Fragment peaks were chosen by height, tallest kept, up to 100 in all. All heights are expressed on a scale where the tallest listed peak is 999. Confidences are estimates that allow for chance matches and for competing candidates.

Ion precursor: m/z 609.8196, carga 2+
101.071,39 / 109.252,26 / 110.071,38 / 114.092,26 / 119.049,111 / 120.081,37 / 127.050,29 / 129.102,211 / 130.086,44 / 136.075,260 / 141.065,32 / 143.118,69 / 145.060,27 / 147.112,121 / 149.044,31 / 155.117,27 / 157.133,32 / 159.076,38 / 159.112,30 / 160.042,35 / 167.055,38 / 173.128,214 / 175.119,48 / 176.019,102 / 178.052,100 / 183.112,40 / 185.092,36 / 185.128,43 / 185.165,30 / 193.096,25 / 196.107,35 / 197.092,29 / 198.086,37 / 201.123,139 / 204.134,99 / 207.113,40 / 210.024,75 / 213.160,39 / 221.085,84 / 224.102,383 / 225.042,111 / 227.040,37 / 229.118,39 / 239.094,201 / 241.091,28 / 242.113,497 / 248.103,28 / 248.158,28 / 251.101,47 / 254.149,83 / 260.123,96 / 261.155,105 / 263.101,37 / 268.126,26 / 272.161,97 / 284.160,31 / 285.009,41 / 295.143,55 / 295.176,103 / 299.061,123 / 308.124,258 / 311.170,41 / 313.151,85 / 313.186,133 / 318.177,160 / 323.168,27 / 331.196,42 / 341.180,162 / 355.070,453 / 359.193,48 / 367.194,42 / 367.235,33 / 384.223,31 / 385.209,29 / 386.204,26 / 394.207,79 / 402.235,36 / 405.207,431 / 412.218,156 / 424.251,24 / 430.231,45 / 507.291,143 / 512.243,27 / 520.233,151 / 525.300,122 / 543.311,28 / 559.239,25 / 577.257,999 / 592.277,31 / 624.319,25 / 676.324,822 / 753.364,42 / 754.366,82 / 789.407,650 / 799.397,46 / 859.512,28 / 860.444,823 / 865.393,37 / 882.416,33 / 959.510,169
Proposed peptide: GTTVALVGDSGGGK (firm)
Chemical formula: C50H87N15O20; Calculated monoisotopic mass: 1217.6252 Da; Intensity explained: 61%; Bond coverage: 12 of 13; Protein match: ABC transporter B family member 2 (abcB2, Q54BT3); Protein positions: 502-515; Organism: Dictyostelium discoideum; Neutral mass: 1217.625 Da; Stretches of unproven order: G1-T2
Assigned peaks:
m/z 577.257: y7
m/z 860.444: y10
m/z 676.324: y8
m/z 789.407: y9
m/z 242.113: b3-H2O
m/z 405.207: y5
m/z 173.128: int TV-CO
m/z 129.102: y1-H2O
m/z 959.510: y11
m/z 341.180: b4-H2O
m/z 318.177: y4
m/z 412.218: b5-H2O
m/z 520.233: y6
m/z 201.123: int TV
m/z 525.300: b6-H2O
m/z 147.112: y1
m/z 261.155: y3
m/z 204.134: y2
m/z 272.161: int TVA
m/z 260.123: b3
m/z 254.149: int TVA-H2O
m/z 359.193: b4
m/z 430.231: b5
m/z 130.086: y1-NH3
m/z 185.128: int AL
m/z 331.196: a4
m/z 183.112: int TV-H2O
m/z 213.160: int LV
m/z 159.076: b2
m/z 402.235: a5
m/z 157.133: int AL-CO
m/z 141.065: b2-H2O
m/z 185.165: int LV-CO
m/z 385.209: int LVGD
m/z 127.050: int SG-H2O
m/z 543.311: b6
m/z 145.060: int SG
m/z 386.204: y9-H2O++

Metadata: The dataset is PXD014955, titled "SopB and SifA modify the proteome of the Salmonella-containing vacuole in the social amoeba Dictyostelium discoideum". Species in the dataset: Dictyostelium discoideum and Salmonella enterica subsp. enterica serovar Typhimurium str. 14028S. Recorded for this sample: fraction: gel slice 1. Proteolysis: trypsin. Tandem mass spectra were obtained on Q Exactive by means of HCD fragmentation.